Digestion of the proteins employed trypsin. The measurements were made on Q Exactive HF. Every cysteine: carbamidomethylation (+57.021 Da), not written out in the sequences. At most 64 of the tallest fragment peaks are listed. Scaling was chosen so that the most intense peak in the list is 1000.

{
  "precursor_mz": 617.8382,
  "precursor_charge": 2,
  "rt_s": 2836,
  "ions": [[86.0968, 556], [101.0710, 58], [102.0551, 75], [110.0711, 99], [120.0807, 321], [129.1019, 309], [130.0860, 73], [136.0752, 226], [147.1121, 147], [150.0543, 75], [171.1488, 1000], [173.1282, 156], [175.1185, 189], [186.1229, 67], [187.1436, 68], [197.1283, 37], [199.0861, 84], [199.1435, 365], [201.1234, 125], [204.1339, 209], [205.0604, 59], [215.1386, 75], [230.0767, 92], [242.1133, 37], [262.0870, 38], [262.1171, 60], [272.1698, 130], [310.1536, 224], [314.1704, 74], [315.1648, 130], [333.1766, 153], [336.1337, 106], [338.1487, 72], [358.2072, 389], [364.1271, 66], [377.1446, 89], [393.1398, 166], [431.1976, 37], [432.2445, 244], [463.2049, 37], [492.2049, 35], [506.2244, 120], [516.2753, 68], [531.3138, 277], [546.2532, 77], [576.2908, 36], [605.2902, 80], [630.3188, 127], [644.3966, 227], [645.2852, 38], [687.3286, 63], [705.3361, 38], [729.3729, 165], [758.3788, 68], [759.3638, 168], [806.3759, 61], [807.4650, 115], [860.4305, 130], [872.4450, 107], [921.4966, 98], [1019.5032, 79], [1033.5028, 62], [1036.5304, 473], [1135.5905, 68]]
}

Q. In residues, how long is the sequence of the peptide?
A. 11 amino acid residues.

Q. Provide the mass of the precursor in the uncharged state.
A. 1233.662 Da. Working: subtract the proton mass 1.00728 from the m/z, then multiply by 2.

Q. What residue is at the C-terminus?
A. K = lysine.

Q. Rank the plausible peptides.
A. VVDNYIVVEGK
Estimated probability: 99%
Close rivals: none

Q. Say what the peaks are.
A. Imm-L/I at 86.0968, Imm-E at 102.0551, y1-H2O at 129.1019, y1-NH3 at 130.0860, Imm-Y at 136.0752, y1 at 147.1121, a2 at 171.1488, y2-H2O at 186.1229, b2 at 199.1435, y2 at 204.1339, internal DN at 230.0767, b3 at 314.1704, y3-H2O at 315.1648, y3 at 333.1766, internal DNY at 393.1398, y4 at 432.2445, internal VDNY at 492.2049, internal DNYI at 506.2244, y5 at 531.3138, y6 at 644.3966, b6-NH3 at 687.3286, y7 at 807.4650, y8 at 921.4966, y9-NH3 at 1019.5032, y9 at 1036.5304, y10 at 1135.5905

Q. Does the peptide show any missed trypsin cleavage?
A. The peptide contains none.

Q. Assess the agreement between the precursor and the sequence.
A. The error is +1.1 ppm relative to the theoretical m/z of 617.8375.

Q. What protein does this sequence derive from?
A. SHSP domain-containing protein (A0A7M7G5L9), residues 97 to 107.

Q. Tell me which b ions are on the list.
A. b2 and b3.